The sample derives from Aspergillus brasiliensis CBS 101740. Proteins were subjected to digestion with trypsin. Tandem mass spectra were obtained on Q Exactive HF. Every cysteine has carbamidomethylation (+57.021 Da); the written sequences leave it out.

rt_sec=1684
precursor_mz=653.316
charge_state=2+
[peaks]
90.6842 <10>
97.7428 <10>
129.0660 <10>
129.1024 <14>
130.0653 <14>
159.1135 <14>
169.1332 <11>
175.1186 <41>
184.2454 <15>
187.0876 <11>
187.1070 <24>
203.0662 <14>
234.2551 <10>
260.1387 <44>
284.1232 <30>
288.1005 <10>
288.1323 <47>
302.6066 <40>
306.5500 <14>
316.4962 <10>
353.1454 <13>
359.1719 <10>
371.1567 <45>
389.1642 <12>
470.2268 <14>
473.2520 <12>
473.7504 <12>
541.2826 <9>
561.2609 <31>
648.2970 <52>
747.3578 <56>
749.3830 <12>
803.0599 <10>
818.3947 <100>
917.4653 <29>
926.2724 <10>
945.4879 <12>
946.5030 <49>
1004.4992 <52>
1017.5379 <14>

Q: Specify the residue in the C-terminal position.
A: Arginine (R)

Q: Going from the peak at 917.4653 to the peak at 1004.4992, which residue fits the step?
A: The match is serine (S): gap 87.0339, residue mass 87.0320.

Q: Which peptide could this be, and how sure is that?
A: DSVSVAVSPSSDR
Probability: 99%
Lower-ranked matches: none

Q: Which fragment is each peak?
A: {"int. SV-CO": 159.1135, "y1": 175.1186, "int. SV": 187.1070, "b2": 203.0662, "b3-H2O": 284.1232, "y3-H2O": 359.1719, "b4-H2O": 371.1567, "b4": 389.1642, "b5-H2O": 470.2268, "y5": 561.2609, "y6": 648.2970, "y7": 747.3578, "y8": 818.3947, "y9": 917.4653, "y10": 1004.4992}

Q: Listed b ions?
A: b2 and b4.